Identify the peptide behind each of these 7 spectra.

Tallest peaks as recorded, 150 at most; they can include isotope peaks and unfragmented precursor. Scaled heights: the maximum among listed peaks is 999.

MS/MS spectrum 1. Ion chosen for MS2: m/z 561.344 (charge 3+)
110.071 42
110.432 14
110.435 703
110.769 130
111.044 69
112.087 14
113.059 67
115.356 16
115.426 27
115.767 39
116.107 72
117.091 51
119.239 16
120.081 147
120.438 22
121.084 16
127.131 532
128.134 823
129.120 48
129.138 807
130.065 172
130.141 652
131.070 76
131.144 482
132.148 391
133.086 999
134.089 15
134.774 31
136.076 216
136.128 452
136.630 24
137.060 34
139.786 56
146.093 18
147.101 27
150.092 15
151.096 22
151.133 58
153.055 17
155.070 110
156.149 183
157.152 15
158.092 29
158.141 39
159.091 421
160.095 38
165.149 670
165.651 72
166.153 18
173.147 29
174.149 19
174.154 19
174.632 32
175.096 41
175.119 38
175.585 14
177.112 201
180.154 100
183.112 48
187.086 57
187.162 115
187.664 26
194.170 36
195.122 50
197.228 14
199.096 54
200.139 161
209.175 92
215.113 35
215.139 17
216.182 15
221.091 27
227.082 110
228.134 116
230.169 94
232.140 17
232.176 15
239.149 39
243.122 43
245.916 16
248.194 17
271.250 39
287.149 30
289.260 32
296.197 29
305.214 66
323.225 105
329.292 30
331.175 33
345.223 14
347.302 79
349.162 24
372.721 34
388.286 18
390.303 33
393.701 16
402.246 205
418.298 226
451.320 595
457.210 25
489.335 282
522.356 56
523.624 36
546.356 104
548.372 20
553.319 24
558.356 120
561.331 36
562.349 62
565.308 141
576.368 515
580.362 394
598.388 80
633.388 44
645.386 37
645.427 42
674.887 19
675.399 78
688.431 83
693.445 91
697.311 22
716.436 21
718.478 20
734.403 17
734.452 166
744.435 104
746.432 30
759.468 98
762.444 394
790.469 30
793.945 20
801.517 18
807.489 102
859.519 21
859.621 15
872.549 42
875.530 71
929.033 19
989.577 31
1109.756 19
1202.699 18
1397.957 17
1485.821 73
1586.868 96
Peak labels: reporter = 127.131, reporter = 128.134, reporter = 129.138, reporter = 130.141, reporter = 131.144, reporter = 132.148, immonium W = 159.091, immonium W+i = 160.095, whole tag = 305.214, a1 = 390.303, b1 = 418.298, y1 = 451.320, b2 = 489.335, a3 = 548.372, b3-H2O = 558.356, y2-H2O = 562.349, b3 = 576.368, y2 = 580.362, y3 = 693.445, a4 = 734.452, b4-H2O = 744.435, b4 = 762.444, y4-NH3 = 790.469, y4 = 807.489, b5 = 875.530, b6 = 989.577
Proposed peptide: [+304.2071]-LASWLNLEK[+304.2071], 99%
Cleavages seen: 8 of 8

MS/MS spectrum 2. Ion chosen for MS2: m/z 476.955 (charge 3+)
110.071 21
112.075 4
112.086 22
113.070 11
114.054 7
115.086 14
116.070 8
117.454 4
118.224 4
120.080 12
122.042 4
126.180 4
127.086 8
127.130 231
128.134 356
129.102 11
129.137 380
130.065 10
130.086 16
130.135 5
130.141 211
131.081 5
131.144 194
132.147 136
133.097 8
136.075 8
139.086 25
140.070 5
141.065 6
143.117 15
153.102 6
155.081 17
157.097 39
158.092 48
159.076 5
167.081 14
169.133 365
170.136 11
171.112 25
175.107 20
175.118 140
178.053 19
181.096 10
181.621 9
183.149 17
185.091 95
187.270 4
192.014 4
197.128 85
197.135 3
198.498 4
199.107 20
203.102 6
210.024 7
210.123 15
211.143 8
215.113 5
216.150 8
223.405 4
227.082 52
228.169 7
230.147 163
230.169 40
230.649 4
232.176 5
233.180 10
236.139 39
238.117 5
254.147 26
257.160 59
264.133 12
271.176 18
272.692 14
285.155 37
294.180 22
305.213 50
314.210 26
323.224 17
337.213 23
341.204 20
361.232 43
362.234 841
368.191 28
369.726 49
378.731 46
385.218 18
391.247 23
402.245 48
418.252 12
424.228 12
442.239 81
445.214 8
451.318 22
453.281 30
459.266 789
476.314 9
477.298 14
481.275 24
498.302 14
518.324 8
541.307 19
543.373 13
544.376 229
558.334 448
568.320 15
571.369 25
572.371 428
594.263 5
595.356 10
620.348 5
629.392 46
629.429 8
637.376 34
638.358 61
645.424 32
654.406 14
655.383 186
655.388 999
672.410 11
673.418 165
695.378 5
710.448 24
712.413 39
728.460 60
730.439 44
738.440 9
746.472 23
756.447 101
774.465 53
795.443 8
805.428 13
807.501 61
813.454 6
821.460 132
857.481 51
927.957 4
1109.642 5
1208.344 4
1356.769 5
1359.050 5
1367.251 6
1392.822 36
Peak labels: immonium R-NH3 = 112.086, reporter = 127.130, reporter = 128.134, internal VG-CO = 129.102, reporter = 129.137, reporter = 130.135, reporter = 130.141, reporter = 131.144, reporter = 132.147, internal GI-CO = 143.117, internal VG = 157.097, y1-NH3 = 158.092, internal PV-CO = 169.133, internal PV-CO+i = 170.136, internal GI = 171.112, internal TT-CO = 175.107, y1 = 175.118, internal TP-H2O = 181.096, internal PL-CO = 183.149, internal TT-H2O = 185.091, internal PV = 197.128, internal TP = 199.107, internal TT = 203.102, internal PL = 211.143, internal PVG = 254.147, y2-NH3 = 271.176, internal GGGI = 285.155, whole tag = 305.213, b1 = 362.234, internal PVGGG = 368.191, y4-NH3 = 385.218, y4 = 402.245, y5-NH3 = 442.239, y5 = 459.266, internal PVGGGI = 481.275, y6-NH3 = 541.307, a3 = 544.376, y6 = 558.334, b3 = 572.371, y7-NH3 = 638.358, a4 = 645.424, y7 = 655.388, b4 = 673.418, a5 = 746.472, b5 = 774.465, y9 = 857.481
Proposed peptide: [+304.2071]-GPLTTPVGGGIR, 99%
Cleavages seen: 8 of 11

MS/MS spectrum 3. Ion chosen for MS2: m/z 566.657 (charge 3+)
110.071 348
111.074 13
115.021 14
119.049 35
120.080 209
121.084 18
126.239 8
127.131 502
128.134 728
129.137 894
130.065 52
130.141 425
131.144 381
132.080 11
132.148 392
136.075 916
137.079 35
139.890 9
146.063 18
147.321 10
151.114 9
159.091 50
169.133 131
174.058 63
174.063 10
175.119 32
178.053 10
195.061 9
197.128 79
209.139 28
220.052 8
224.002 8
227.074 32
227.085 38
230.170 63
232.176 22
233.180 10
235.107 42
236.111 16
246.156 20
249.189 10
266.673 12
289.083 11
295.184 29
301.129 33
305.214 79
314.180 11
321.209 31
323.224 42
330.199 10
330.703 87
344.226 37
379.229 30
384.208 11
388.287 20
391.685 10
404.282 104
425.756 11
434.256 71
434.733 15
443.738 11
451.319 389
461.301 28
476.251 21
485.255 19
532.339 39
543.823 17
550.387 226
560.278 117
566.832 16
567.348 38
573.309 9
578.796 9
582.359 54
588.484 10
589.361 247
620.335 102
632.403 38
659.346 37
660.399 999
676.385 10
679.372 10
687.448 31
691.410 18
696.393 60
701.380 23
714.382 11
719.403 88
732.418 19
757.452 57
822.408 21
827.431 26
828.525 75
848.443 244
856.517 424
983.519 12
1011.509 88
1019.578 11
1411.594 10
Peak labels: immonium H = 110.071, immonium H+i = 111.074, reporter = 127.131, reporter = 128.134, reporter = 129.137, reporter = 130.141, reporter = 131.144, reporter = 132.148, immonium Y = 136.075, immonium Y+i = 137.079, immonium W = 159.091, internal YH = 301.129, whole tag = 305.214, y3²⁺ = 344.226, y4²⁺ = 425.756, b1 = 434.256, y1 = 451.319, y2 = 550.387, b2 = 620.335, y3 = 687.448, a3 = 691.410, b3 = 719.403, b4 = 848.443, a5 = 983.519, b5 = 1011.509
Proposed peptide: [+304.2071]-EWVEYHVK[+304.2071], 99%
Cleavages seen: 7 of 7

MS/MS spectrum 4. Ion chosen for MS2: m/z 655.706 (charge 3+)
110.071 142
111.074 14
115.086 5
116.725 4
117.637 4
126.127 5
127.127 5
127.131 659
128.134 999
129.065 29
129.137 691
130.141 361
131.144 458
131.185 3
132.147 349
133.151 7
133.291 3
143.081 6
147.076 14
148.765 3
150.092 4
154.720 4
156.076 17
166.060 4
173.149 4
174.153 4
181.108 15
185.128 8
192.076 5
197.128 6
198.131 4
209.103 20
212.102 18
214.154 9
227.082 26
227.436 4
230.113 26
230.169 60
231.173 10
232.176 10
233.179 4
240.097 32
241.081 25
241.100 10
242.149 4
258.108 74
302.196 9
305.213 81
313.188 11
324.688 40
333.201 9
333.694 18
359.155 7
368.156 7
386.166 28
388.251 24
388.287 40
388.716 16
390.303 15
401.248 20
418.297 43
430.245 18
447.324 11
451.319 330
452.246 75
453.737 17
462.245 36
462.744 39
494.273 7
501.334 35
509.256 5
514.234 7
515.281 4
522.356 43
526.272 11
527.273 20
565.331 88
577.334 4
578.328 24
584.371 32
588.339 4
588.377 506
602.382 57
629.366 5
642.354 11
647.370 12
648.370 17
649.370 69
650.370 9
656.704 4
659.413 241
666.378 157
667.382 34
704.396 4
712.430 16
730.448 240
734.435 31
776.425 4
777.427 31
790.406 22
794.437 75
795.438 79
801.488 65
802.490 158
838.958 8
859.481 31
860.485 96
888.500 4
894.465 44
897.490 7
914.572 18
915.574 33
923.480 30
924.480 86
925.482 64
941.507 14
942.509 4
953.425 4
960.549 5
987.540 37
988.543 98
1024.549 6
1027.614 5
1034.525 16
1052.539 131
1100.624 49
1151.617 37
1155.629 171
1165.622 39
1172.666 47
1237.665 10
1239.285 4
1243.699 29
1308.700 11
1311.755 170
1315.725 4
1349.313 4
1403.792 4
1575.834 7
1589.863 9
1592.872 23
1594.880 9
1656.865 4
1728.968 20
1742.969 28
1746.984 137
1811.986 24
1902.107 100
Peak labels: immonium H = 110.071, immonium H+i = 111.074, internal AA-CO = 115.086, reporter = 126.127, reporter = 127.127, reporter = 127.131, reporter = 128.134, reporter = 129.137, reporter = 130.141, reporter = 131.144, reporter = 132.147, reporter = 133.151, internal AA = 143.081, internal AH-CO = 181.108, internal IA = 185.128, internal AH = 209.103, internal TQ-H2O = 212.102, internal QI-CO = 214.154, internal TQ = 230.113, internal QE-H2O = 240.097, internal QE-H2O+i = 241.100, internal QI = 242.149, internal QE = 258.108, whole tag = 305.213, internal QIA = 313.188, internal TQE = 359.155, internal QEQ-H2O = 368.156, internal QEQ = 386.166, y5²⁺ = 401.248, y1 = 451.319, b1 = 452.246, b2-CH4SO = 501.334, b2 = 565.331, y8-H2O²⁺ = 577.334, y2 = 588.377, b3-CH4SO = 602.382, b3-H2O = 648.370, y3 = 659.413, b3 = 666.378, b3+i = 667.382, y4 = 730.448, b4-H2O = 776.425, b4 = 794.437, y5 = 801.488, b5-CH4SO = 859.481, y6 = 914.572, b5 = 923.480, b6-CH4SO = 987.540, b7-CH4SO = 1100.624
Proposed peptide: [+304.2071]-M[+15.9949]LTQEQIAAAHK[+304.2071], 99%
Cleavages seen: 11 of 11

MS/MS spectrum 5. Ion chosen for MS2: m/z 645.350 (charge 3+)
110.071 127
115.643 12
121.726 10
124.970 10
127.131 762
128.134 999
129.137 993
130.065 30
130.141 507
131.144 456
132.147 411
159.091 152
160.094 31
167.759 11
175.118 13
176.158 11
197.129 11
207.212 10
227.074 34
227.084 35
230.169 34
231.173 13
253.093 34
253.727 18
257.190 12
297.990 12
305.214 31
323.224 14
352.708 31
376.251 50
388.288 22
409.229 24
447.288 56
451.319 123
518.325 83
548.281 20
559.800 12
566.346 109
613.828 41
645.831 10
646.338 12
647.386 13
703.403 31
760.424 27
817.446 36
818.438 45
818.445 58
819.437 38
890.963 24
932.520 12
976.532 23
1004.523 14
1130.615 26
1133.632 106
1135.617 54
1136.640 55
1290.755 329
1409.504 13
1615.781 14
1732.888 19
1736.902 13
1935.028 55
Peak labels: immonium H = 110.071, reporter = 127.131, reporter = 128.134, reporter = 129.137, reporter = 130.141, reporter = 131.144, reporter = 132.147, immonium W = 159.091, immonium W+i = 160.094, whole tag = 305.214, b1 = 376.251, b2 = 447.288, y1 = 451.319, b3 = 518.325, y2 = 566.346, y3 = 703.403, b5 = 760.424, b6 = 817.446, y4 = 818.438, y4+i = 819.437
Proposed peptide: [+304.2071]-AAAQNGWLDHDK[+304.2071], 99%
Cleavages seen: 9 of 11

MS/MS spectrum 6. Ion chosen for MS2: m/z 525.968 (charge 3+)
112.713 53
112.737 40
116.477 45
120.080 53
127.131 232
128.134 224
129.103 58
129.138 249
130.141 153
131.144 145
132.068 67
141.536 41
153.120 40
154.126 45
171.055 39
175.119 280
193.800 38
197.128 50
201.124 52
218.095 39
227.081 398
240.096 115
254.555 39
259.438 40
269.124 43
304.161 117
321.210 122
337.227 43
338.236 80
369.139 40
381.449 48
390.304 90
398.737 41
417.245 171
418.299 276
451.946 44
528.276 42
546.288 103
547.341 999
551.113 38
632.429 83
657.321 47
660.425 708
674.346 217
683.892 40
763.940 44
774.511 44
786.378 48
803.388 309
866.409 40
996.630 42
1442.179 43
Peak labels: reporter = 127.131, reporter = 128.134, reporter = 129.138, reporter = 130.141, reporter = 131.144, y1 = 175.119, y2 = 304.161, a1 = 390.304, y3 = 417.245, b1 = 418.299, y4-H2O = 528.276, y4 = 546.288, b2 = 547.341, a3 = 632.429, y5-NH3 = 657.321, b3 = 660.425, y5 = 674.346, y6 = 803.388
Proposed peptide: [+304.2071]-LELIEQEIER, 99%
Cleavages seen: 9 of 9

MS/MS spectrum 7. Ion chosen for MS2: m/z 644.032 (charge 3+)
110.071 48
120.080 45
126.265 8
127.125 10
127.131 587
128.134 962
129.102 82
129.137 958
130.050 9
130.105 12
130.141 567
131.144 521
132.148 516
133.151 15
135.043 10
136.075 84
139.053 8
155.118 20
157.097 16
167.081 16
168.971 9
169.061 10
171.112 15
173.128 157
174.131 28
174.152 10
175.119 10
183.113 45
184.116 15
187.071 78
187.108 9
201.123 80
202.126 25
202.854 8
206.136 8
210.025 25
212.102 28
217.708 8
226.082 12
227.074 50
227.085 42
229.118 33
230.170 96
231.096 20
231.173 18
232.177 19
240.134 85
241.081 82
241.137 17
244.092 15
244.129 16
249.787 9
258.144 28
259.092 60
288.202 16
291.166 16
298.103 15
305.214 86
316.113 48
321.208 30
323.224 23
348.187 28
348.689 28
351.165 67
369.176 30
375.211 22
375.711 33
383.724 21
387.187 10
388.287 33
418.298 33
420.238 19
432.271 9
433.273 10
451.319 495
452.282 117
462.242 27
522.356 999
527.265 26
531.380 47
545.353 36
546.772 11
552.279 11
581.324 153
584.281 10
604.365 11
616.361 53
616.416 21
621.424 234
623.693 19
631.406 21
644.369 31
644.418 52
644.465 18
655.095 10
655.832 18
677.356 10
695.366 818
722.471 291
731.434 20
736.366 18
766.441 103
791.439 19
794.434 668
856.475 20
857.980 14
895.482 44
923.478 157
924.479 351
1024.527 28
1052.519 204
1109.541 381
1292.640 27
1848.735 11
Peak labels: immonium F = 120.080, reporter = 127.125, reporter = 127.131, reporter = 128.134, internal GV-CO = 129.102, reporter = 129.137, internal GV-CO+i = 130.105, reporter = 130.141, reporter = 131.144, reporter = 132.148, reporter = 133.151, internal GV = 157.097, internal EG-H2O = 169.061, internal VA = 171.112, internal VT-CO = 173.128, internal VT-CO+i = 174.131, internal VT-H2O = 183.113, internal VT-H2O+i = 184.116, internal EG = 187.071, internal VT = 201.123, internal VT+i = 202.126, internal EN-H2O = 226.082, internal VE = 229.118, internal EE-CO = 231.096, internal GVT-H2O = 240.134, internal EE-H2O = 241.081, internal GVT-H2O+i = 241.137, internal EN = 244.092, internal GVT = 258.144, internal EE = 259.092, internal EEG-H2O = 298.103, whole tag = 305.214, internal EEG = 316.113, internal EGVT = 387.187, y1 = 451.319, b1 = 452.282, y2 = 522.356, b2 = 581.324, y3 = 621.424, b3-H2O = 677.356, b3 = 695.366, y4 = 722.471, a4 = 766.441, b4 = 794.434, a5 = 895.482, b5 = 923.478, a6 = 1024.527, b6 = 1052.519, b7 = 1109.541, b9-NH3 = 1292.640
Proposed peptide: [+304.2071]-FENVEEGVTVAK[+304.2071], 99%
Cleavages seen: 11 of 11

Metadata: Enzymatic digestion was performed using trypsin. Mass spectrometer: Orbitrap Exploris 480. Charge deconvolution was applied to those fragments whose charge was readable.